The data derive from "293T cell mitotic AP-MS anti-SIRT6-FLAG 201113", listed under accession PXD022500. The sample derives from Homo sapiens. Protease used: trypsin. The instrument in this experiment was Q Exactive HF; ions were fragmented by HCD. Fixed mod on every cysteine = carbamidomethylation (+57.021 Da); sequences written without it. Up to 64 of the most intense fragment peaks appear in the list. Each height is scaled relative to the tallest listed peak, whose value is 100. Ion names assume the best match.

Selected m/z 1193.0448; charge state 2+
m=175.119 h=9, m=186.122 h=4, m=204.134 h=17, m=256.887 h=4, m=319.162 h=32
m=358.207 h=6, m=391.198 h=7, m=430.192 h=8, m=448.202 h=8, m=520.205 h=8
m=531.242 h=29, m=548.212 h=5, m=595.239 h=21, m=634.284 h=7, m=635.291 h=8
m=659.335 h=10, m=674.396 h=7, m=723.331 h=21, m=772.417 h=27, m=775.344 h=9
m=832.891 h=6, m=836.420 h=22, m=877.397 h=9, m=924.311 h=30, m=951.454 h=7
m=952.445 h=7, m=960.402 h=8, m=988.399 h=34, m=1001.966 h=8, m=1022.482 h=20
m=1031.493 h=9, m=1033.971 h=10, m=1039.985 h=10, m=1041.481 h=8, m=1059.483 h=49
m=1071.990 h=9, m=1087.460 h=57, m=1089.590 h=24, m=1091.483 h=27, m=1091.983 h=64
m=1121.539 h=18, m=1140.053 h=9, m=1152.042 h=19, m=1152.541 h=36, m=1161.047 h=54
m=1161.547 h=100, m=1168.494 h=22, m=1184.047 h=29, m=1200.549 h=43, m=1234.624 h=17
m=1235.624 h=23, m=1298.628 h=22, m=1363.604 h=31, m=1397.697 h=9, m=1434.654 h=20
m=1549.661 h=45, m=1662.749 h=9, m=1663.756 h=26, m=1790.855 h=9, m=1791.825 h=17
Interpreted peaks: 204.134 -> y2+ +GK; 319.162 -> y3+ +N(deam); 448.202 -> y4+ +E; 595.239 -> y5+ +M(ox); 723.331 -> y6+ +K; 836.420 -> y7+ +I; 951.454 -> y8+ +D; 1022.482 -> y9+ +A; 1298.628 -> y11+ +LY; 1397.697 -> y12+ +V; 391.198 -> b3+ +DKF; 634.284 -> b5+ +NE; 988.399 -> b8+ +CGH; 1087.460 -> b9+ +V; 1200.549 -> b10+ +L; 1363.604 -> b11+ +Y; 1434.654 -> b12+ +A; 1549.661 -> b13+ +D; 775.344 -> b13++; 1662.749 -> b14+ +I; 1790.855 -> b15+ +K; 1033.971 -> b17++ +M(ox)E; 1091.483 -> b18++ +N(deam); 186.122 -> y2-H2O+; 430.192 -> y4-H2O+; 531.242 -> y5-CH4SO+; 659.335 -> y6-CH4SO+; 772.417 -> y7-CH4SO+; 1234.624 -> y11-CH4SO+; 960.402 -> a8+; 1161.047 -> precursor-CH4SO++; 1184.047 -> precursor-H2O++; 520.205 -> internal KM(ox)EN(deam); 1091.983 -> b18++ isotope; 1161.547 -> precursor-CH4SO++ isotope; 1235.624 -> y11-CH4SO+ isotope
First choice: DKFNECGHVLYADIKM(ox)EN(deam)GK
Reliability: almost certain, 99%
Modifications: oxidation on M16 and deamidation on N18; Theoretical neutral mass: 2384.0777 Da; Explained intensity: 71%; Cleavages seen: 13 of 19; Organism: Homo sapiens; Observed mass: 2384.075 Da; Residues whose order the peaks leave open: D1-F3, N4-E5, C6-H8, G19-K20